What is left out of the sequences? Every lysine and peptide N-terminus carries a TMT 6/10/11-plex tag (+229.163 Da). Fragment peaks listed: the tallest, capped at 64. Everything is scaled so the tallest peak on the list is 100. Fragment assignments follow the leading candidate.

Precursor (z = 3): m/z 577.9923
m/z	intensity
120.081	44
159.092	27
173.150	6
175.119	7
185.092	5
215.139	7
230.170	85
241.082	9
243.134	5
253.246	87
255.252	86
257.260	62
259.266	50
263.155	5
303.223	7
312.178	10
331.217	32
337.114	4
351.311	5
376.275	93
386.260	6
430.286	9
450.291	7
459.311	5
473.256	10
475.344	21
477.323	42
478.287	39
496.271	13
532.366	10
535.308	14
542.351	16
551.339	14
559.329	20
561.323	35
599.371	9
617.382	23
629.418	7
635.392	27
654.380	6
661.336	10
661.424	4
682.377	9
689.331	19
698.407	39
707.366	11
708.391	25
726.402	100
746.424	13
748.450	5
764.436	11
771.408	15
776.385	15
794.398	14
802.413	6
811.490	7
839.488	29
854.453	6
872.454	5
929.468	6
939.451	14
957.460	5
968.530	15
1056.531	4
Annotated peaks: y1 at 376.275 | y2 at 477.323 | y4 at 635.392 | y5 at 764.436 | b1 at 331.217 | b2 at 478.287 | b4 at 726.402 | b5 at 839.488 | b6 at 968.530 | y2-H2O at 459.311 | y4-H2O at 617.382 | y5-H2O at 746.424 | b3-H2O at 561.323 | b4-H2O at 708.391 | a1 at 303.223 | a2 at 450.291 | a3 at 551.339 | a4 at 698.407 | a5 at 811.490 | int(LE-CO) at 215.139 | int(LE) at 243.134 | immonium F at 120.081 | tag ion at 230.170
Top hit: TFTFLEEGTTK
Confidence: very strong, 99%
Modified residues: only the fixed ones | Molecular formula: C74[13C]8H128N14[15N]2O24 | Mass error: +3.1 ppm | Cleavages seen: 8 of 10 | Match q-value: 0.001 | From protein: NAP1- protein 2 (KIW84_055491, A0A9D5AJU2) | Position in protein: 139-149 | Organism: Pisum sativum | Residues the ladder does not order: T3-F4, G8-T9

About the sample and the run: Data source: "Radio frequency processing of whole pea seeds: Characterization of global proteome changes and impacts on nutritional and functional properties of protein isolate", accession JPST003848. Species of origin: Lathyrus oleraceus subsp. oleraceus. Recorded for this sample: material: seed protein isolate. Proteins were subjected to digestion with trypsin. Tandem mass spectra were obtained on Q Exactive.